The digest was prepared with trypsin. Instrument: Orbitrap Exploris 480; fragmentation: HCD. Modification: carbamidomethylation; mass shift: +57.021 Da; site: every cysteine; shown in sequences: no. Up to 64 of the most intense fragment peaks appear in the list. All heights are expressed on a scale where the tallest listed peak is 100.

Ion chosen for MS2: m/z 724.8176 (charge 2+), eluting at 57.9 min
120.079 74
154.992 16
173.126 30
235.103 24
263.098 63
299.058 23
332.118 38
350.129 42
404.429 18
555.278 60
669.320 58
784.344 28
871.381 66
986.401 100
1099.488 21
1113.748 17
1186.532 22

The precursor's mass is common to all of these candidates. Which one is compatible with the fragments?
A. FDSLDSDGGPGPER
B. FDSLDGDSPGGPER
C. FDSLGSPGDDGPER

Answer: A (FDSLDSDGGPGPER). Matching b and y ions: 8 for A, 6 for B and 5 for C.

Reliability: 0.99
Explained peaks: 120.079 [imm F]; 235.103 [a2]; 263.098 [b2]; 332.118 [b3-H2O]; 350.129 [b3]; 555.278 [y5]; 669.320 [y7]; 784.344 [y8]; 871.381 [y9]; 986.401 [y10]; 1099.488 [y11]